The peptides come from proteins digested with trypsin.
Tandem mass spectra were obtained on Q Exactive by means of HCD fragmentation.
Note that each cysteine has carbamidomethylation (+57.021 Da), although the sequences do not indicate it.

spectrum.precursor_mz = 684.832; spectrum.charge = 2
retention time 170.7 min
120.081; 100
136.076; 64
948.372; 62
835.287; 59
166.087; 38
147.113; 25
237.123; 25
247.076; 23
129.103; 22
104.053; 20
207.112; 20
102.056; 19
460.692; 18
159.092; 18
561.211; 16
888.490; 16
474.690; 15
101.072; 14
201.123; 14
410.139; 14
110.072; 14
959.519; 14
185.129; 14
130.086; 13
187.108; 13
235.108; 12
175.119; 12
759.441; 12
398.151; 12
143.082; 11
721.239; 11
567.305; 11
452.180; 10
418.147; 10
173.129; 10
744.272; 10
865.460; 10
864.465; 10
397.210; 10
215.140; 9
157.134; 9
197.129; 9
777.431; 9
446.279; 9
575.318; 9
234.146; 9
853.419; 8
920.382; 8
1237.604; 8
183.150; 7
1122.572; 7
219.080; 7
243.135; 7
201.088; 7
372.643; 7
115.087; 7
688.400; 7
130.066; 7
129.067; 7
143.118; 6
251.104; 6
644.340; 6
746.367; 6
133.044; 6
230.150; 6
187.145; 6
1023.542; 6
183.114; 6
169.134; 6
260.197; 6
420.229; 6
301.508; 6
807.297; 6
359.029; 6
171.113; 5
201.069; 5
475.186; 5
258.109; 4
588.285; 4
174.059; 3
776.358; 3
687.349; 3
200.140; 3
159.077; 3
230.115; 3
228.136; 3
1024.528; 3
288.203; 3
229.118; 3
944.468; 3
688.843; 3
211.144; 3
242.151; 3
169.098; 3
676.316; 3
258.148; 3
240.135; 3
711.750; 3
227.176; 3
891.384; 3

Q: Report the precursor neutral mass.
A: By the relation M = (m/z − 1.00728) × 2, M is 1367.649 Da.

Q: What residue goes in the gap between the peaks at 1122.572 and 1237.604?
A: The observed gap, 115.032, agrees with the residue mass of asparagine (N) with deamidation, 115.027.

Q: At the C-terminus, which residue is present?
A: Lysine, i.e. K.

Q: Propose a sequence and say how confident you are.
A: {"MN[Deamidated]YAEAIEWLK": 0.99}

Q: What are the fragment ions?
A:
y(1) 147.11
y(2) 260.20
y(3) 446.28
y(4) 575.32
y(5) 688.40
y(6) 759.44
y(7) 888.49
y(8) 959.52
y(9) 1122.57
y(10) 1237.60
b(2) 247.08
b(3) 410.14
y(1)-H2O 129.10
y(1)-NH3 130.09
a(2) 219.08
parent-NH3++ 676.32
imm. E 102.06
imm. M 104.05
imm. Y 136.08
imm. W 159.09